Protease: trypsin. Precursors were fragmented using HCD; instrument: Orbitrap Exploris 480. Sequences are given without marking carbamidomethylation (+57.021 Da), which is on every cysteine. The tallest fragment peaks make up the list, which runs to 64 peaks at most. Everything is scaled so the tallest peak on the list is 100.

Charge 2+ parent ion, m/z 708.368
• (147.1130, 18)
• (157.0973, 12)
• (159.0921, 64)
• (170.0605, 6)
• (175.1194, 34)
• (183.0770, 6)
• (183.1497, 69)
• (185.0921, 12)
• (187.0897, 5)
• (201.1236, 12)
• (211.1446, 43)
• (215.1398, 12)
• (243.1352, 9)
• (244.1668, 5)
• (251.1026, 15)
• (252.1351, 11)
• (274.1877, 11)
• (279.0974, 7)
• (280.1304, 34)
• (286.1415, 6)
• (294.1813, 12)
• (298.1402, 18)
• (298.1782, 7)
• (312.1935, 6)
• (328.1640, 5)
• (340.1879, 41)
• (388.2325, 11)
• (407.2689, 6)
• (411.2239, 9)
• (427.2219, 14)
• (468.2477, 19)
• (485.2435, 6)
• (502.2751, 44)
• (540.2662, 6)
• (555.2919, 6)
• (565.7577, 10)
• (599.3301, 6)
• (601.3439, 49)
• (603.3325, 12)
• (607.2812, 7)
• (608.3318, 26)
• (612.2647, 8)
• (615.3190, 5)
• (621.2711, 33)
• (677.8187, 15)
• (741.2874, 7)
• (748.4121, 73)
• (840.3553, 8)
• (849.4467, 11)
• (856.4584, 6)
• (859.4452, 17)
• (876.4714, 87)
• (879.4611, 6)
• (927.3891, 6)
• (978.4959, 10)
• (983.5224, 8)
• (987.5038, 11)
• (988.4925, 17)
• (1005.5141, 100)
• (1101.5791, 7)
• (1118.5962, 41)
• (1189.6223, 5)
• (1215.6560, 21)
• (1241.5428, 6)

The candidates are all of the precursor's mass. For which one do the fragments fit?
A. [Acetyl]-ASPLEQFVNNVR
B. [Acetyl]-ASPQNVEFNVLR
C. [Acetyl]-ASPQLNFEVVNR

The answer is A. Counting the matched b and y ions gives 14 for A, 5 for B and 6 for C.

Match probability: 99%
Fragment ions: int. SP-28 = 157.10; y1 = 175.12; b2-18 = 183.08; int. PL-28 = 183.15; int. SP = 185.09; int. PL = 211.14; int. LE-28 = 215.14; int. LE = 243.14; y2 = 274.19; b3-18 = 280.13; b3 = 298.14; int. SPL = 298.18; int. VNN = 328.16; int. PLE = 340.19; y3 = 388.23; b4 = 411.22; int. SPLE = 427.22; int. PLEQ = 468.25; y4-17 = 485.24; y4 = 502.28; b5 = 540.27; y10-18(2+) = 599.33; y5 = 601.34; y10(2+) = 608.33; int. PLEQF = 615.32; y6 = 748.41; y7-17 = 859.45; y7 = 876.47; y8-18 = 987.50; y8-17 = 988.49; y8 = 1005.51; y9-17 = 1101.58; y9 = 1118.60; y10 = 1215.66